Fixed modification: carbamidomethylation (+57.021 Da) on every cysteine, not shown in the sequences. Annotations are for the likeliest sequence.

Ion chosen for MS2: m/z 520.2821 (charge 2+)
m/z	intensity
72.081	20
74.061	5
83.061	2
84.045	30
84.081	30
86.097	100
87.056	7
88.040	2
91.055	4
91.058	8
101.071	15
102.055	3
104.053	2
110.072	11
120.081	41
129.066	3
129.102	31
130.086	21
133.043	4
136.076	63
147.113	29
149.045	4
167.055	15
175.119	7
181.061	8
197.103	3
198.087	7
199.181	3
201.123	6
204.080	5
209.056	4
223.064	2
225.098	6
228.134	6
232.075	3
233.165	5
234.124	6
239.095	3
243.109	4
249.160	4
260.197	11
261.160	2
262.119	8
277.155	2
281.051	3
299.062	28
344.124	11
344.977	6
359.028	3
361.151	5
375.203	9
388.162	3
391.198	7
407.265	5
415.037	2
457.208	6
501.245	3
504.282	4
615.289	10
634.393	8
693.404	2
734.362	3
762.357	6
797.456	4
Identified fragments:
ion	m/z
immonium Q-NH3	84.045
immonium K-NH3	84.081
immonium L/I	86.097
immonium N	87.056
a1	101.071
immonium F	120.081
y1-H2O	129.102
y1-NH3	130.086
immonium Y	136.076
y1	147.113
b2-H2O	225.098
int(LN)	228.134
int(NF-CO)	234.124
b2	243.109
int(YL-CO)	249.160
y2	260.197
y4 2+	261.160
int(NF)	262.119
int(YL)	277.155
int(LNF)	375.203
b3-H2O	388.162
int(NYL)	391.198
y3	407.265
b4-H2O	501.245
y4-NH3	504.282
b5-H2O	615.289
y5	634.393
b6-H2O	762.357
y6	797.456
Call: QNYLNFIK, high
PTMs: none
Elemental formula: C49H74N12O13
Calculated mass: 1038.5498 Da
Precursor error: -0.2 ppm
Explained intensity: 69%
Taxon: Plasmodium falciparum
Precursor neutral mass: 1038.550 Da

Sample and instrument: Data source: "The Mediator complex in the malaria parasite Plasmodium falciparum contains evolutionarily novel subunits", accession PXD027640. In terms of species, the sample is from Plasmodium falciparum 3D7. Co-immunoprecipitation of HA-tagged PfMed31 from P. falciparum 3D7 parasites; bound proteins analysed by LC-MS/MS on a Q Exactive. Experimental condition: strain: 3D7; genotype: PfMed31 HA-tagged; treatment: bait: PfMed31-HA. The protein sample was treated with trypsin for digestion. Spectra were acquired on Q Exactive.